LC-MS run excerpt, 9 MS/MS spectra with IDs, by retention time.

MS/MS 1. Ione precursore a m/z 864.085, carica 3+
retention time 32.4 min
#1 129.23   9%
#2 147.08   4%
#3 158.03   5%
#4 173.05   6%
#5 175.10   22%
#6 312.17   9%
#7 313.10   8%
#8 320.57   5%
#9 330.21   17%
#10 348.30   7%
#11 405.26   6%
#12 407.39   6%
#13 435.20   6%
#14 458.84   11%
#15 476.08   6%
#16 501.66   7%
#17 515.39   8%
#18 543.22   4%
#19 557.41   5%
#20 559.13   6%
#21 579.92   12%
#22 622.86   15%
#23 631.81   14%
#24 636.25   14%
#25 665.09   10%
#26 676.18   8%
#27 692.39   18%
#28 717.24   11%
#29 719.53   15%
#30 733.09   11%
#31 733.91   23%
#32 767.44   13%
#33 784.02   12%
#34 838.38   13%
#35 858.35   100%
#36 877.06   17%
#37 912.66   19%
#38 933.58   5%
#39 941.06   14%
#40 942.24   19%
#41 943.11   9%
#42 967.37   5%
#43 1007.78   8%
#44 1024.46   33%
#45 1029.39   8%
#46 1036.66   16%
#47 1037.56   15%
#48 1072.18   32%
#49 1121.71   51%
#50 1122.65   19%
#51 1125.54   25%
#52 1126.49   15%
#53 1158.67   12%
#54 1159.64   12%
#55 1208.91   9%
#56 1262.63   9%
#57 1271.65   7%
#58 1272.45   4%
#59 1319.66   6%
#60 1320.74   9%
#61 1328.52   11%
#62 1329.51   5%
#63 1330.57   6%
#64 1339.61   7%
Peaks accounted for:
858.35 p-H2O+++
1024.46 y10
1125.54 y11
175.10 y1
912.66 b17++
692.39 y6-H2O
877.06 b16++
1126.49 y11 13C
719.53 y21+++
622.86 y12-H2O++
636.25 b11++
941.06 b18++
631.81 y12++
767.44 y7
838.38 y8
579.92 b10++
784.02 b14++
458.84 b8++
1328.52 b12
717.24 y14++
665.09 b12++
1262.63 y12
1208.91 b23++
1029.39 b9
515.39 b9++
676.18 b6
1271.65 b11
1319.66 y13
407.39 b7++
405.26 y3
559.13 y16+++
435.20 b3
967.37 y9
158.03 y1-NH3
1329.51 b12 13C
Best candidate: YRDAGLHCLELGHTGEAGPHAMVR
P(correct): 90%

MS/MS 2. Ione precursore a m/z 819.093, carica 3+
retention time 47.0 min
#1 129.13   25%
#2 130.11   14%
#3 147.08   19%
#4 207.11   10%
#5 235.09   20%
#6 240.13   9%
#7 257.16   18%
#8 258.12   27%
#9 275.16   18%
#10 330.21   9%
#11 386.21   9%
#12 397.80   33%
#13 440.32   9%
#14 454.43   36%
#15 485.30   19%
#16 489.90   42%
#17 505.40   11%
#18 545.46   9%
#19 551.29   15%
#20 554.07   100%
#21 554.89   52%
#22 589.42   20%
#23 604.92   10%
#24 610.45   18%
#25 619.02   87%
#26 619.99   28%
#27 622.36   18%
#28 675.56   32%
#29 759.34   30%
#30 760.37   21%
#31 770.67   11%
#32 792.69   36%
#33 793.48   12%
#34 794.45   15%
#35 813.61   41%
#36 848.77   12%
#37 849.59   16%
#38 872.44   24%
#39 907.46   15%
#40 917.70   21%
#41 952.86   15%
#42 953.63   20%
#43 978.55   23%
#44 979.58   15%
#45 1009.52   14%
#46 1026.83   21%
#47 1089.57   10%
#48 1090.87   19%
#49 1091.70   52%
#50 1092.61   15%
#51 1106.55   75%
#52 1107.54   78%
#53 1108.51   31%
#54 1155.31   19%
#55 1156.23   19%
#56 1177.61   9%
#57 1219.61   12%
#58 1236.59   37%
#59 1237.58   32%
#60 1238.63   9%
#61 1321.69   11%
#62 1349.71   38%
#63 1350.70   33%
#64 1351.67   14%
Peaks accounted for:
554.07 b10++ or y9++
619.02 b11++
1107.54 b10
1106.55 y9
489.90 b9++
1349.71 b12
1236.59 b11
454.43 b8++
792.69 b14++
397.80 b7++
1350.70 b12 13C
1237.58 b11 13C
675.56 b12++
1108.51 b10 13C
759.34 y6
258.12 y2-NH3
872.44 y7
978.55 b9
917.70 b16++
1026.83 b18++
147.08 y1
1155.31 b20++
257.16 y2-H2O
275.16 y2
610.45 y10++
622.36 y5
952.86 b17++
794.45 b7
979.58 b9 13C
907.46 b8
551.29 y4
1009.52 y8
1219.61 y10
505.40 y8++
770.67 b20+++
1089.57 y9-NH3 or b10-H2O
386.21 y3-H2O
545.46 b10-H2O++
Best candidate: HRLVNACLAEELPHIHAFEQK
P(correct): 90%

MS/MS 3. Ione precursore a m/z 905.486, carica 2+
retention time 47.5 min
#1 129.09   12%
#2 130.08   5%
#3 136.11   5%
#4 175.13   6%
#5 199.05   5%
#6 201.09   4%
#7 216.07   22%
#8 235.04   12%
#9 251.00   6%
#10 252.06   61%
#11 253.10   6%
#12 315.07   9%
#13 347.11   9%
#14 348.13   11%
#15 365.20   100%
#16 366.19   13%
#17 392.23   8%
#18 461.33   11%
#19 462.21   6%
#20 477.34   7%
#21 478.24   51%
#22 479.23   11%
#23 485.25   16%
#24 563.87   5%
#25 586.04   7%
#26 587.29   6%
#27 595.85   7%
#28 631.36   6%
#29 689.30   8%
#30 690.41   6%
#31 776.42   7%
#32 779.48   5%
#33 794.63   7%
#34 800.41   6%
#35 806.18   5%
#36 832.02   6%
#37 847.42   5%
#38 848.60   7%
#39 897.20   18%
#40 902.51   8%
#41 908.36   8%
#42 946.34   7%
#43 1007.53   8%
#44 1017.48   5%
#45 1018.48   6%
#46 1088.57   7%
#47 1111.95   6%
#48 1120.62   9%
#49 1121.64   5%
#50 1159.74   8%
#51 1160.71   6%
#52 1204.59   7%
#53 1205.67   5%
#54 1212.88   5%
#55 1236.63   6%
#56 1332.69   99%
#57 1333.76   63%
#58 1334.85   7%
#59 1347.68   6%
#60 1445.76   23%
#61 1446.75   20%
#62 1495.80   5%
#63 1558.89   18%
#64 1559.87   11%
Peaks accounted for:
365.20 b3
1332.69 y12
252.06 b2
478.24 b4
1445.76 y13
1446.75 y13 13C
1558.89 y14
366.19 b3 13C
235.04 b2-NH3
129.09 y1-H2O
1559.87 y14 13C
348.13 b3-NH3
461.33 b4-NH3
479.23 b4 13C
1120.62 y10
347.11 b3-H2O
902.51 b8
1007.53 y9
908.36 y8
848.60 y15++
477.34 y4
1088.57 b10-H2O
690.41 b6
1121.64 y10 13C
1205.67 b11
Best candidate: NHLLPDIVTCVQSSRK
P(correct): 90%

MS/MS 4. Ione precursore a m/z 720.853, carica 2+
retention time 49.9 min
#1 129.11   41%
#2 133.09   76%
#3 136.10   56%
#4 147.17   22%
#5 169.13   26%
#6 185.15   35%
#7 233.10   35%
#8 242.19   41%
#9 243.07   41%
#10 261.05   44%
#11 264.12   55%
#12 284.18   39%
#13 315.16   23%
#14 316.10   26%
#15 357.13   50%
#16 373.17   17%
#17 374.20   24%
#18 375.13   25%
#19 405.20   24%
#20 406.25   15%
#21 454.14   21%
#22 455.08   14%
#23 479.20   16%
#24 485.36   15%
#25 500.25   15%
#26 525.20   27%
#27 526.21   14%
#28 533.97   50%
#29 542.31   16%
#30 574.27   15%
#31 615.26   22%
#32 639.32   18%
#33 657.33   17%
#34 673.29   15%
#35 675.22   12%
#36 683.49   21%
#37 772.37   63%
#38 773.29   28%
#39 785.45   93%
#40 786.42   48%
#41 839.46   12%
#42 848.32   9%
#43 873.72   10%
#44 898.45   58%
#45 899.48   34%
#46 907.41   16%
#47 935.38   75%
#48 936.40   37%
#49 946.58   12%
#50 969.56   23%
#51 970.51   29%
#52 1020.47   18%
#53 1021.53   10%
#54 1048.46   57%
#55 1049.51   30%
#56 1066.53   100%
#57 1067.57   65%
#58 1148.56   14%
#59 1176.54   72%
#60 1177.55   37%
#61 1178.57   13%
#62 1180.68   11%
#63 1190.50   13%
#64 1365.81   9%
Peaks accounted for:
1066.53 y10
785.45 y7
1067.57 y10 13C
898.45 y8
533.97 y10++
357.13 b3-H2O
786.42 y7 13C
261.05 b2
243.07 b2-H2O
129.11 y1-H2O
284.18 y2
233.10 a2
899.48 y8 13C
525.20 b5-H2O
375.13 b3
969.56 y9
147.17 y1
615.26 y5
454.14 b4-H2O
500.25 y4
485.36 y9++
1180.68 y11
Best candidate: EMNPALGIDCLHK
P(correct): 90%

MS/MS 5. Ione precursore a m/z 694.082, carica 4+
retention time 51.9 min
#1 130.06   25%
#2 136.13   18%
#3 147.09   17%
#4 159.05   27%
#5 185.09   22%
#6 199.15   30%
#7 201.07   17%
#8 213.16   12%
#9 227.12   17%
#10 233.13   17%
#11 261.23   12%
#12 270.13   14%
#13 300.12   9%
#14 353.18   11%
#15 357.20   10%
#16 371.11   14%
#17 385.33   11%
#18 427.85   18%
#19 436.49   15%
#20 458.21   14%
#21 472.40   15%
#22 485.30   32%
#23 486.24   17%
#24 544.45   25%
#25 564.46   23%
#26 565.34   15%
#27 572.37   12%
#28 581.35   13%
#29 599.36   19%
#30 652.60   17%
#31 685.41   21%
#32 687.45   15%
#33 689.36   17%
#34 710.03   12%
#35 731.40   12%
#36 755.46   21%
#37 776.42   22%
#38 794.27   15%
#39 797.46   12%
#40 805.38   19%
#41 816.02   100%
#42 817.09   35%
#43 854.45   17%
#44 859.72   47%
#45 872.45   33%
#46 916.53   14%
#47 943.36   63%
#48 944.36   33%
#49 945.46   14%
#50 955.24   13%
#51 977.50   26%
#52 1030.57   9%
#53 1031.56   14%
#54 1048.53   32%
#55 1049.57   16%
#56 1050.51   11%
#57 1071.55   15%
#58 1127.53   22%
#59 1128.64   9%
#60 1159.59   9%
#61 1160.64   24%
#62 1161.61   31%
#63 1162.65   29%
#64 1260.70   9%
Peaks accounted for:
816.02 y16++
943.36 b10
859.72 y17++
872.45 b9
944.36 b10 13C
1048.53 y10
1161.61 y11
977.50 y9
544.45 y16+++
599.36 b6
805.38 y7
136.13 Y immonium
147.09 y1
1049.57 y10 13C
472.40 b10++
458.21 a5
581.35 y5
572.37 b12++
710.03 y14++
300.12 b6++
1030.57 y10-H2O
1260.70 y12
Best candidate: GHSTCLSEGALSPDGTVLATASHDGYVK
P(correct): 90%

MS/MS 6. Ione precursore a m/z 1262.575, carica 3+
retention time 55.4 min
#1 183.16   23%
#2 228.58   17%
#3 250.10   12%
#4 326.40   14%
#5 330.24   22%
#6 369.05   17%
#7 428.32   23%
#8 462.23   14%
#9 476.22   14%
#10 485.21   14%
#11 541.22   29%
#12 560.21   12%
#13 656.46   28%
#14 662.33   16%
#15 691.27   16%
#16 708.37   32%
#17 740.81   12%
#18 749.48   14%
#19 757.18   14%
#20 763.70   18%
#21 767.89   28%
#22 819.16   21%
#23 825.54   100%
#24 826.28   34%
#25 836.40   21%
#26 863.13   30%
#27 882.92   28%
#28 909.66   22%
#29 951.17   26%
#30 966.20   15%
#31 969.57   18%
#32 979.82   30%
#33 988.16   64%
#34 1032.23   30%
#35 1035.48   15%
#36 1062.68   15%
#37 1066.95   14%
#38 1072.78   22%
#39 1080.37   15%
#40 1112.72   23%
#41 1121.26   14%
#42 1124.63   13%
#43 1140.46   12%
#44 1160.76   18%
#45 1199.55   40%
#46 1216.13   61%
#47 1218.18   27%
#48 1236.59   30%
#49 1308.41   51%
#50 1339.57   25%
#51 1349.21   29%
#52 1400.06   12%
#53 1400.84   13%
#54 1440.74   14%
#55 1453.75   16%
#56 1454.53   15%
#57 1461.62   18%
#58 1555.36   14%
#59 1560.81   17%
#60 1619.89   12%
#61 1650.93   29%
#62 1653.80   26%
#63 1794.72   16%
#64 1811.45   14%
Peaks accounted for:
825.54 y15++
988.16 y18++
708.37 y7
863.13 b17++
1236.59 b12
656.46 b6
882.92 y16++
1653.80 b16
428.32 b4
836.40 y8
691.27 y7-NH3
662.33 b13++
1440.74 y28++
1066.95 y20++
1811.45 b35-H2O++
1124.63 y21++
Best candidate: RGDVIDYSSSGVSTNDASPLDPITEEDEKSDQSGSK
P(correct): 90%

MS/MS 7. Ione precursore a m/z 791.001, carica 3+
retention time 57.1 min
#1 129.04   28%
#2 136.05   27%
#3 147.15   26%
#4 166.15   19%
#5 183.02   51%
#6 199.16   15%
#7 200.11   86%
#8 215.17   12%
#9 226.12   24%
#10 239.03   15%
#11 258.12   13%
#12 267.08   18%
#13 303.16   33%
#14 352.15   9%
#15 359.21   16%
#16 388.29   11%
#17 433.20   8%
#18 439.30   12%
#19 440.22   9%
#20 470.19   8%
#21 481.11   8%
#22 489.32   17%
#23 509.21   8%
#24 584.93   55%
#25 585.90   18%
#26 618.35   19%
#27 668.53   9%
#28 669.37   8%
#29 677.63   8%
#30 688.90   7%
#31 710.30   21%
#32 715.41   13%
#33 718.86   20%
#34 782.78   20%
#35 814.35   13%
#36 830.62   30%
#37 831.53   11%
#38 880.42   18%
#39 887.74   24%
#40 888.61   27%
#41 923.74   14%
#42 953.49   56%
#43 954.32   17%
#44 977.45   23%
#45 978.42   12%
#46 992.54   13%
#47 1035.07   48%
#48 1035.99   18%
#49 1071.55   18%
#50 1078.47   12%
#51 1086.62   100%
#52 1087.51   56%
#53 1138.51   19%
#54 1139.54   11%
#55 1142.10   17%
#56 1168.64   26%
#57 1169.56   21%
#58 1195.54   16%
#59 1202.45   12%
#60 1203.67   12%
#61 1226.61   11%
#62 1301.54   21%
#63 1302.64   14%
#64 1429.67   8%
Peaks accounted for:
1086.62 y17++
200.11 b2
953.49 y15++
183.02 b2-NH3
1035.07 y16++
303.16 b3
830.62 y13++
136.05 Y immonium
147.15 y1
887.74 y14++
710.30 y5
1301.54 y10
1138.51 y9
880.42 y7
1302.64 y10 13C
715.41 y11++
258.12 y2-H2O
439.30 y3
1139.54 y9 13C
1429.67 y11
Best candidate: AQCYMDTEQYEEAVRDYEK
P(correct): 90%

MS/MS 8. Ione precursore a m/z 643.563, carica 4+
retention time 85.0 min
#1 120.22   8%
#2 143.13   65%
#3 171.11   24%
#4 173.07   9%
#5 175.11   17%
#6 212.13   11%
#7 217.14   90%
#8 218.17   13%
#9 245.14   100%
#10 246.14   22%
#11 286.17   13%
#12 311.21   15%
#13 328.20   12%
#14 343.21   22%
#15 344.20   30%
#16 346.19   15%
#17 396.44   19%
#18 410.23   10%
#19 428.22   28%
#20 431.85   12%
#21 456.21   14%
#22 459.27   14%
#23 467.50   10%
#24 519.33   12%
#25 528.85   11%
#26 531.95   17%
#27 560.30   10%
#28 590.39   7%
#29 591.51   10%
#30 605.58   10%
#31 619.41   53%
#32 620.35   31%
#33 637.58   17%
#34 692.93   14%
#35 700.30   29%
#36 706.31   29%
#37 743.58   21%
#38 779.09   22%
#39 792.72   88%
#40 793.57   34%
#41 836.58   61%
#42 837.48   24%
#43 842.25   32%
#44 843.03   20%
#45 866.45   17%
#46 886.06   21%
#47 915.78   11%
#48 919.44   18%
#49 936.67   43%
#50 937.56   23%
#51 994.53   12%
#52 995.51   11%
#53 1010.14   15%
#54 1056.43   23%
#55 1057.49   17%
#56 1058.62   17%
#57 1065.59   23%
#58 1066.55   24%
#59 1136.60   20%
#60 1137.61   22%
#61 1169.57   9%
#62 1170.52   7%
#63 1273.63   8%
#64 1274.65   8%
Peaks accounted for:
143.13 a2
836.58 y14++
936.67 y16++
700.30 b7
706.31 y18+++
428.22 a5
171.11 b2
1056.43 y8
779.09 y13++
343.21 b4
886.06 y15++
743.58 y12++
919.44 y7
175.11 y1
1057.49 y8 13C
1010.14 y17++
459.27 y3
692.93 y11++ or b14-H2O++
456.21 b5
286.17 b3
528.85 y8++
1169.57 y9
1274.65 b13
120.22 F immonium
1170.52 y9 13C
Best candidate: GLDGIPFTVDATSQIHCIEDFHR
P(correct): 90%

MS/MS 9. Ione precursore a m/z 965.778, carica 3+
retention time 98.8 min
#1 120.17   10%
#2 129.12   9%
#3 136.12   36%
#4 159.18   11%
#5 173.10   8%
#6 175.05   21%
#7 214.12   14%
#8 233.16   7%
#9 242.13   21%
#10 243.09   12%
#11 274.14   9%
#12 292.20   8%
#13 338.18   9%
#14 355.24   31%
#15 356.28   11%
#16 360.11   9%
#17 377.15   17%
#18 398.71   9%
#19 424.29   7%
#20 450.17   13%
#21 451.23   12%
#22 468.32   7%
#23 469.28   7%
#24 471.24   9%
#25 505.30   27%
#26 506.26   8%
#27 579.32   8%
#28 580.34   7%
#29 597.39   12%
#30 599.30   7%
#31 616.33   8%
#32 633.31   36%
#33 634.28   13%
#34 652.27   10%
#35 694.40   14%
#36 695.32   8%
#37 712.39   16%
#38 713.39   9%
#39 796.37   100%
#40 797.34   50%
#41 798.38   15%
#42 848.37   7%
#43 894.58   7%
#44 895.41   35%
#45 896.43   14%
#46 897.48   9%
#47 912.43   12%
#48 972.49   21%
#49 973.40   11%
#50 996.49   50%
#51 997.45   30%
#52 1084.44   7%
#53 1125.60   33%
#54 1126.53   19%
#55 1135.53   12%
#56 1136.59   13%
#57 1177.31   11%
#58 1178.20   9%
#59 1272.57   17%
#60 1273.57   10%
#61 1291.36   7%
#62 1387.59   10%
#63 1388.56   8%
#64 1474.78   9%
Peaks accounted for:
796.37 y6
797.34 y6 13C
996.49 y8
136.12 Y immonium
633.31 y5
895.41 y7
1125.60 y9
355.24 b3
997.45 y8 13C
505.30 y4
242.13 b2
175.05 y1
972.49 b8
1126.53 y9 13C
377.15 y3
1272.57 y10
712.39 b6
694.40 b6-H2O or y11++
214.12 a2
896.43 y7 13C
634.28 y5 13C
597.39 b5
1135.53 b9
973.40 b8 13C
1273.57 y10 13C
120.17 F immonium
1387.59 y11
274.14 y2
338.18 b3-NH3
1474.78 y12
713.39 b6 13C
398.71 y6++
360.11 y3-NH3
506.26 y4 13C
1388.56 y11 13C
616.33 y5-NH3
579.32 b5-H2O
468.32 b4
Best candidate: QLIIEDPYYGNDSDFETVYQQCVR
P(correct): 90%

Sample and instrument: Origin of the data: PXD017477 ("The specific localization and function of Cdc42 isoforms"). Origin (species): Homo sapiens. GFP-Trap pull-down from transfected HEK cell lysates, on-bead trypsin/LysC digestion, C18 StageTip desalting; nanoLC C18 50 cm, 100 min gradient, Orbitrap Fusion with HCD and ion-trap MS/MS; Sequest HT/Proteome Discoverer search results (.msf). Experimental condition: strain: HEK; material: cell lysate; extract: GFP-Trap immunoprecipitation, on-bead trypsin/LysC digest; time: 2 days after transfection. Proteins were proteolysed with trypsin. Instrument: Orbitrap Fusion; fragmentation: HCD. Fragment masses are of low resolution, good to about 0.5 m/z.